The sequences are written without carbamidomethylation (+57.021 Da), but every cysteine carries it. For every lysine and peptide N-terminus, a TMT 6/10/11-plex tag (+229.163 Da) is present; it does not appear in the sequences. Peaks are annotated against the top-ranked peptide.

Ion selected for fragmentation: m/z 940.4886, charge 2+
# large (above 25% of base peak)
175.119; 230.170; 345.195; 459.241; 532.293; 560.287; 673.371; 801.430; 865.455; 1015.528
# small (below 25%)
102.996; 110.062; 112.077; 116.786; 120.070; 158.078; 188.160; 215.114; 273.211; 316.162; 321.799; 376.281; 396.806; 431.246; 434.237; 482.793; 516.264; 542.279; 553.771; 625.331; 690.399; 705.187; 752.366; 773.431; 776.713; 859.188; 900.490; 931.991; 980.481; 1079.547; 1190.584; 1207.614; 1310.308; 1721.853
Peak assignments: {"175.12": "y1", "215.11": "y2-NH3", "230.17": "intact tag", "316.16": "y3-NH3", "345.20": "b1", "431.25": "a2", "434.24": "y4", "459.24": "b2", "532.29": "a3", "542.28": "b3-H2O", "560.29": "b3", "673.37": "b4", "752.37": "y7", "773.43": "a5", "801.43": "b5", "865.46": "y8", "900.49": "b6", "980.48": "y9", "1015.53": "b7", "1079.55": "y10", "1190.58": "y11-NH3", "1207.61": "y11"}
Peptide: DNTLQVDINGFTTGR
Match confidence: almost certain
Mods: only the fixed ones; Molecular formula: C77[13C]4H131N22[15N]O28; Theoretical neutral mass: 1878.9638 Da; Mass error: -0.6 ppm; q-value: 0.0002

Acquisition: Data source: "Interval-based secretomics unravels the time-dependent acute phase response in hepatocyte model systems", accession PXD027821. The sample comes from Homo sapiens. The sample: material: secretome (cell culture supernatant). The protein sample was treated with trypsin for digestion. The mass spectrometer was Q Exactive.